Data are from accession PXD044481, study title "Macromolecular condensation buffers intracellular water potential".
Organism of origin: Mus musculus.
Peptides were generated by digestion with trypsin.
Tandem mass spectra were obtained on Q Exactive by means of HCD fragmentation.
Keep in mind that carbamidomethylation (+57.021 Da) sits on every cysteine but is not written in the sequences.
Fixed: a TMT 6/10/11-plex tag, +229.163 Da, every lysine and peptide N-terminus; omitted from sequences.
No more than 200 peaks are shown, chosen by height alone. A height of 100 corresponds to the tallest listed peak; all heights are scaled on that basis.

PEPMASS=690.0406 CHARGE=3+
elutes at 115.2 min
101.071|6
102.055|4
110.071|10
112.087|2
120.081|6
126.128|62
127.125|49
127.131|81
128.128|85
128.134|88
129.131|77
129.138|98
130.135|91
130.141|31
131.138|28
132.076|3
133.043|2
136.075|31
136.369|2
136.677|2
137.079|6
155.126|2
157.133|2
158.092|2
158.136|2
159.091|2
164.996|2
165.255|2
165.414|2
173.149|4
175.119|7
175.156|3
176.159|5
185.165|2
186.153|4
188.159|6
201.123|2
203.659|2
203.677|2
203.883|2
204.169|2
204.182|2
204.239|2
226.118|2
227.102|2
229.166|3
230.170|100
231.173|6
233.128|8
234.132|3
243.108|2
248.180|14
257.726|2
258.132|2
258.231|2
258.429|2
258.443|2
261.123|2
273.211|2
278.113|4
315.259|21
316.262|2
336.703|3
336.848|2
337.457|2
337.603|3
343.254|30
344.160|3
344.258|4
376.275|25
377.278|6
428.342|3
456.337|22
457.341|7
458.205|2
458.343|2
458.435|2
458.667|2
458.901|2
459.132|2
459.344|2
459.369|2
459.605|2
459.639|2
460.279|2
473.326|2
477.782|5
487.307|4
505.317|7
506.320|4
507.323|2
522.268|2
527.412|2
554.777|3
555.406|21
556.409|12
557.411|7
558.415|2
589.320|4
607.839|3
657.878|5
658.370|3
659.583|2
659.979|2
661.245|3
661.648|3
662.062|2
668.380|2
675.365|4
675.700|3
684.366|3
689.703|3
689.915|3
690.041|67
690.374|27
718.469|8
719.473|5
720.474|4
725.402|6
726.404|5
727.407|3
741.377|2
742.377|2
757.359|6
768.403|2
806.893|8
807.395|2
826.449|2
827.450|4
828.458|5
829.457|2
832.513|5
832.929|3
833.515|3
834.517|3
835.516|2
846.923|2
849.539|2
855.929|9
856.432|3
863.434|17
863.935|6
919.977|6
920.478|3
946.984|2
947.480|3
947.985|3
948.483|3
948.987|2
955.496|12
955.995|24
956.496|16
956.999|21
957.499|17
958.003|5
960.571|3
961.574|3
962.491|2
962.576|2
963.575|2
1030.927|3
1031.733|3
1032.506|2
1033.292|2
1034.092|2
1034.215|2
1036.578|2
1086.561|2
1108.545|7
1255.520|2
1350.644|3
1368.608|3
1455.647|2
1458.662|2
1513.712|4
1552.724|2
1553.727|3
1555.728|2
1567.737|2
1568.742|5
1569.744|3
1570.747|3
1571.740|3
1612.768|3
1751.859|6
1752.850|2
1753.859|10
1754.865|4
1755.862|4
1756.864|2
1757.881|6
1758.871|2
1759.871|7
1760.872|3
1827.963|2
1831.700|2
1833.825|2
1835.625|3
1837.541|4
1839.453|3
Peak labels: no assignments
Ranking: not identified
Measured neutral mass: 2067.100 Da